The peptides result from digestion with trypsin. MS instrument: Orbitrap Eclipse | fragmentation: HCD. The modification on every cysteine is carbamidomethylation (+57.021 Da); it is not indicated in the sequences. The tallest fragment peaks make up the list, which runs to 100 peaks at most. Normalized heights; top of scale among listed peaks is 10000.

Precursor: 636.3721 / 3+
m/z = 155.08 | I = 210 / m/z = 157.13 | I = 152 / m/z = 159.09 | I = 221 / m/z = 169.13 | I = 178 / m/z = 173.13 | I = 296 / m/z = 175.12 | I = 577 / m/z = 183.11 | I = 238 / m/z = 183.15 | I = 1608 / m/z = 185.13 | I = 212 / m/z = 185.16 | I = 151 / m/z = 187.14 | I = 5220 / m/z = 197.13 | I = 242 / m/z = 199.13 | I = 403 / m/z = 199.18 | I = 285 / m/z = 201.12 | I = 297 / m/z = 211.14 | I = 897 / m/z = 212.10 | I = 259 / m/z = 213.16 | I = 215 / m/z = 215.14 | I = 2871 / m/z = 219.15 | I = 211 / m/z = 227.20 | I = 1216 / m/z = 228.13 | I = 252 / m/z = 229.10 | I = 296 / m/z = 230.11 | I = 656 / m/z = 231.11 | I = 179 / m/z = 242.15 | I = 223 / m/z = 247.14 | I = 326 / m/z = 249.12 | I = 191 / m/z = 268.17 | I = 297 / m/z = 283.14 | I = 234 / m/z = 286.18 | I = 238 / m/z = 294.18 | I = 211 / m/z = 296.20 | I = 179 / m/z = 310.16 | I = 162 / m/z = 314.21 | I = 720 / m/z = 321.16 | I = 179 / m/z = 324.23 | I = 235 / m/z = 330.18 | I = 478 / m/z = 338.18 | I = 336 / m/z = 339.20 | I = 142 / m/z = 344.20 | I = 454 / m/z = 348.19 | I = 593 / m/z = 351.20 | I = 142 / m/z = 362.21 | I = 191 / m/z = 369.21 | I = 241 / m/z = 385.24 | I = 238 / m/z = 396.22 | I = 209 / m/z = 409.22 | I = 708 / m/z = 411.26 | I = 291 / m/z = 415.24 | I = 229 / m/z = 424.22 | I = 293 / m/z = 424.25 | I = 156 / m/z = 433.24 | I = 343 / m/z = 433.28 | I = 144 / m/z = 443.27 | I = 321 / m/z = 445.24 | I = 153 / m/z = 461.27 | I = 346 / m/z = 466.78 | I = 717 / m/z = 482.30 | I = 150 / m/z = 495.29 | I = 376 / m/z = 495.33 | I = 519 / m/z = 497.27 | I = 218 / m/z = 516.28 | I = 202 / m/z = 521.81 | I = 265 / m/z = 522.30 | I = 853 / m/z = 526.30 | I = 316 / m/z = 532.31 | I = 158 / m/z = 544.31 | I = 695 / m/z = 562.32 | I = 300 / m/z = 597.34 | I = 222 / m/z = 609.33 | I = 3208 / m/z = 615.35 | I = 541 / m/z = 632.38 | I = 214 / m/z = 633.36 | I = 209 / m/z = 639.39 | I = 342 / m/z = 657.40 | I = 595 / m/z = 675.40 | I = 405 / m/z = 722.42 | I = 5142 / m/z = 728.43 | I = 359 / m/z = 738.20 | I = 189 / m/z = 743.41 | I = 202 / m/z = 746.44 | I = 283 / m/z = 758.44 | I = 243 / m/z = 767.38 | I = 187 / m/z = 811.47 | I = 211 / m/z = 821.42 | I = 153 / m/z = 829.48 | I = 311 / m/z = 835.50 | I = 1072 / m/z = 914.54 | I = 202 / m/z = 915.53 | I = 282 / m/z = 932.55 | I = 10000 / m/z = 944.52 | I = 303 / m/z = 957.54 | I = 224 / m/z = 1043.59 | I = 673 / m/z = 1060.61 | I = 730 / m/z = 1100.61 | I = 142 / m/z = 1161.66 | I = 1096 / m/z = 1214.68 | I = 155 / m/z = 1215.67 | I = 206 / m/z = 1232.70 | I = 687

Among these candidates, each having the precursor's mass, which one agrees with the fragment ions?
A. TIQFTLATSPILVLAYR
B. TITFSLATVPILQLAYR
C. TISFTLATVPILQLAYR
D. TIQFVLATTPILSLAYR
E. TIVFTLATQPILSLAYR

Answer E: TIVFTLATQPILSLAYR. b and y ions matched: 5 for A, 5 for B, 5 for C, 10 for D and 18 for E.

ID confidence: very high, 99%
Fragment matches: 175.12 -> y1, 338.18 -> y2, 409.22 -> y3, 522.30 -> y4, 609.33 -> y5, 722.42 -> y6, 835.50 -> y7, 932.55 -> y8, 466.78 -> y8++, 1060.61 -> y9, 1161.66 -> y10, 1232.70 -> y11, 215.14 -> b2, 314.21 -> b3, 461.27 -> b4, 562.32 -> b5, 675.40 -> b6, 746.44 -> b7, 321.16 -> y2-NH3, 914.54 -> y8-H2O, 915.53 -> y8-NH3, 1043.59 -> y9-NH3, 521.81 -> y9-H2O++, 1214.68 -> y11-H2O, 1215.67 -> y11-NH3, 197.13 -> b2-H2O, 296.20 -> b3-H2O, 443.27 -> b4-H2O, 544.31 -> b5-H2O, 657.40 -> b6-H2O, 728.43 -> b7-H2O, 829.48 -> b8-H2O, 957.54 -> b9-H2O, 187.14 -> a2, 433.28 -> a4, 157.13 -> internal LA-CO, 173.13 -> internal LS-CO, 183.11 -> internal LS-H2O, 183.15 -> internal PI-CO, 185.13 -> internal LA, 185.16 -> internal IV-CO, 201.12 -> internal LS, 211.14 -> internal PI, 212.10 -> internal TQ-H2O, 213.16 -> internal IV, 219.15 -> internal VF-CO, 230.11 -> internal TQ, 231.11 -> internal FT-H2O, 247.14 -> internal VF, 249.12 -> internal FT, 268.17 -> internal TLA-H2O, 286.18 -> internal TLA, 324.23 -> internal PIL, 330.18 -> internal VFT-H2O, 339.20 -> internal QPI, 344.20 -> internal FTL-H2O, 348.19 -> internal VFT, 362.21 -> internal FTL, 385.24 -> internal LSLA, 411.26 -> internal PILS, 433.24 -> internal FTLA